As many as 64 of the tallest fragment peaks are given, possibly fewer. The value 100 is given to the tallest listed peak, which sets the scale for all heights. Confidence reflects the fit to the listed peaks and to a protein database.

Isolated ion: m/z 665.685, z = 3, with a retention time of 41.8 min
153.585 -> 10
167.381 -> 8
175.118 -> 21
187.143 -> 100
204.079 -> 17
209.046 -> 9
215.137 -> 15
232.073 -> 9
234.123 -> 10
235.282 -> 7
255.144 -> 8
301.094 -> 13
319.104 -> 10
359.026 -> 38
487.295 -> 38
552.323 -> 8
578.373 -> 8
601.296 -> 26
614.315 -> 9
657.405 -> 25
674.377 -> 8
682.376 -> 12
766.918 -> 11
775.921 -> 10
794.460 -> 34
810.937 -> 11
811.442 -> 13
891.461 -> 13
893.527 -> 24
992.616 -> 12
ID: TLC[Carbamidomethyl]ASVNEQVVHGIPSKR - almost certain, 99%
Modifications: carbamidomethylation on C3
Molecular formula: C84H143N27O27S
Calculated monoisotopic mass: 1994.0367 Da
Cleavages seen: 8 of 17
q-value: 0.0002
Species: Nitrospira moscoviensis
Residues the ladder does not order: T1-L2, A4-V6, N7-V10, G13-I14, P15-K17
Matched peaks:
153.585 -> 10 = none
167.381 -> 8 = none
175.118 -> 21 = y1
187.143 -> 100 = a2
204.079 -> 17 = int C[Carbamidomethyl]A-CO
209.046 -> 9 = none
215.137 -> 15 = b2
232.073 -> 9 = int C[Carbamidomethyl]A
234.123 -> 10 = none
235.282 -> 7 = none
255.144 -> 8 = none
301.094 -> 13 = int C[Carbamidomethyl]AS-H2O
319.104 -> 10 = int C[Carbamidomethyl]AS
359.026 -> 38 = none
487.295 -> 38 = y4
552.323 -> 8 = y10-NH3(2+)
578.373 -> 8 = none
601.296 -> 26 = none
614.315 -> 9 = none
657.405 -> 25 = y6
674.377 -> 8 = none
682.376 -> 12 = y12(2+)
766.918 -> 11 = y14-NH3(2+)
775.921 -> 10 = none
794.460 -> 34 = y7
810.937 -> 11 = y15(2+)
811.442 -> 13 = y15(2+) M+1
891.461 -> 13 = none
893.527 -> 24 = y8
992.616 -> 12 = none

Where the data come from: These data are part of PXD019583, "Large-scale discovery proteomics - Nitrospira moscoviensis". The sample analysed here came from Nitrospira moscoviensis. Protease used: trypsin. Which instrument? Q Exactive.